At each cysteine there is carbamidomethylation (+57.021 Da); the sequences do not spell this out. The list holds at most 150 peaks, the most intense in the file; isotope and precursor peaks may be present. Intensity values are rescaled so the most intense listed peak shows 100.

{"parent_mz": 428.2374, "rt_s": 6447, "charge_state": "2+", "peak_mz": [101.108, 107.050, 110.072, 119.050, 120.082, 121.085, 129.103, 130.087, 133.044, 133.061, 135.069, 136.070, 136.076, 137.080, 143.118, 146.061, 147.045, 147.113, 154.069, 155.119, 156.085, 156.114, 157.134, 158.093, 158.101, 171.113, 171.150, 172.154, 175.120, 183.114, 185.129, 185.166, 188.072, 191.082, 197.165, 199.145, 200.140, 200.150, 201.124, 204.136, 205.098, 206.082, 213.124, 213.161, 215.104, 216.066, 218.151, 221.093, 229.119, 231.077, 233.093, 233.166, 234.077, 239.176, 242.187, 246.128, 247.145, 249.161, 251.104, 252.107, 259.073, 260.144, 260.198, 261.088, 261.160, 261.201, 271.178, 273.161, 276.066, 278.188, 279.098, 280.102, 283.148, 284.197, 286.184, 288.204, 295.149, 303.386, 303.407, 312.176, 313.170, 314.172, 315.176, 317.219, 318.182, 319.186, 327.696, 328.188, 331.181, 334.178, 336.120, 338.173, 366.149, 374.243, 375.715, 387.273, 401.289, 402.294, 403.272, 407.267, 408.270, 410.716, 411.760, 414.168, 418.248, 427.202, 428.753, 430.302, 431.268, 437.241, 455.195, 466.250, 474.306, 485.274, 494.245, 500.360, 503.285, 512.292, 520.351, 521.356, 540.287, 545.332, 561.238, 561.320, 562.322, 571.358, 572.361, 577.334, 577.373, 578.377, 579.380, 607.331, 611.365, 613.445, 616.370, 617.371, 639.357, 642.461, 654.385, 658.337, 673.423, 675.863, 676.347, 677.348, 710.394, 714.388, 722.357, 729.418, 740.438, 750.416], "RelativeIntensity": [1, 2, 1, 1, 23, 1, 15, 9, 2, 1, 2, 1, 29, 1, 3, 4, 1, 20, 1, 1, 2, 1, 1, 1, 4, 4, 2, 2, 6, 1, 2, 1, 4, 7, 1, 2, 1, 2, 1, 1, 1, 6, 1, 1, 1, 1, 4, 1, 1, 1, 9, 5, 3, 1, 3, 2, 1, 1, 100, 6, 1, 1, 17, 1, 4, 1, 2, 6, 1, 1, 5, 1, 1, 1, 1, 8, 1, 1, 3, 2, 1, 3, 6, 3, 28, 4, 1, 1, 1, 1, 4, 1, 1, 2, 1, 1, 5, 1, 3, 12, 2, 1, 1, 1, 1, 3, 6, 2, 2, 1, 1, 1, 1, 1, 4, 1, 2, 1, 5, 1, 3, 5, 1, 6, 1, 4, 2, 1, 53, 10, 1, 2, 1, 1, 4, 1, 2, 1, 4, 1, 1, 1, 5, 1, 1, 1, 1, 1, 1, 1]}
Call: DYGLFLK (high)
Mods: none | Calculated mass: 854.4538 Da | Error: +7.5 ppm | Bond coverage: 6 of 6 | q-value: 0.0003 | Organism: Drosophila melanogaster | Measured neutral mass: 854.460 Da
Labelled peaks: 147.113 is y_1+ | 260.198 is y_2+ | 407.267 is y_3+ | 520.351 is y_4+ | 577.373 is y_5+ | 740.438 is y_6+ | 279.098 is b_2+ | 336.120 is b_3+ | 129.103 is y_1-H2O+ | 130.087 is y_1-NH3+ | 242.187 is y_2-H2O+ | 261.088 is b_2-H2O+ | 251.104 is a_2+ | 143.118 is int. GL-CO | 171.113 is int. GL | 221.093 is int. YG | 233.166 is int. LF-CO | 261.160 is int. LF | 318.182 is int. GLF | 334.178 is int. YGL | 374.243 is int. LFL | 431.268 is int. GLFL | 101.108 is imm. K | 120.082 is imm. F | 136.076 is imm. Y | 121.085 is imm. F iso1 | 137.080 is imm. Y iso1 | 252.107 is a_2+ iso1 | 261.201 is y_2+ iso1 | 280.102 is b_2+ iso1 | 319.186 is int. GLF iso1 | 408.270 is y_3+ iso1 | 521.356 is y_4+ iso1 | 578.377 is y_5+ iso1 | 579.380 is y_5+ iso2
Probably co-isolated: KMAYLDCILR, charge 3, m/z 428.23; its peaks: 175.120 is y_1+ | 260.144 is b_2+ | 288.204 is y_2+ | 331.181 is b_3+ | 401.289 is y_3+ | 494.245 is b_4+ | 561.320 is y_4+ | 607.331 is b_5+ | 676.347 is y_5+ | 722.357 is b_6+

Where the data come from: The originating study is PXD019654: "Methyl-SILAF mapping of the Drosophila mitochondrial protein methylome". The sample material stems from Drosophila melanogaster. Cleaved with trypsin. Fragment ions were generated by HCD.